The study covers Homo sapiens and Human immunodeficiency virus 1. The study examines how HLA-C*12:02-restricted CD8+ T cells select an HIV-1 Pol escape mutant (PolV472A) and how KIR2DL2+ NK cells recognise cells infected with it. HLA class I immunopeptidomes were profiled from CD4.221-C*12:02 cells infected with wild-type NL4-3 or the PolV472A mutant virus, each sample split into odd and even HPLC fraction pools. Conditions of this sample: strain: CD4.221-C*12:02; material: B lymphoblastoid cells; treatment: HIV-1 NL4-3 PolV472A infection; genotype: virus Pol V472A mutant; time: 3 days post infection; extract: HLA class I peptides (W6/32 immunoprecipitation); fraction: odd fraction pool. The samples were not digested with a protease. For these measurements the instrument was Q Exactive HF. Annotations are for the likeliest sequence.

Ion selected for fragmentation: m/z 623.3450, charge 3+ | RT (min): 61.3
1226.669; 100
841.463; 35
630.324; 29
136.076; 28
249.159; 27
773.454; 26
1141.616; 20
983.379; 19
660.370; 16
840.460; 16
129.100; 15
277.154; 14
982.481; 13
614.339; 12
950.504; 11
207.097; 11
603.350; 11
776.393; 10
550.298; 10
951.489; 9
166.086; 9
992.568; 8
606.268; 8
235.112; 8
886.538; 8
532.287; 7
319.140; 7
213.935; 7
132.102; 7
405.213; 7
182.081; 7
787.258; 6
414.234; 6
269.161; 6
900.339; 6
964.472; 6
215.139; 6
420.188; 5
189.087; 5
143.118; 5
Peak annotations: 207.10: y2, 982.48: y9, 414.23: b4, 660.37: b6, 773.45: b7, 886.54: b8, 189.09: y2-18, 964.47: y9-18, 143.12: a2, 550.30: int PLHTT
Peptide candidates:
1. AVKDFVIIPLHTTPETS [0.90]
Modifications: none
Cleavages seen: 5 of 16
Stretches of unproven order: A1-D4, F5-V6, P9-E15, T16-S17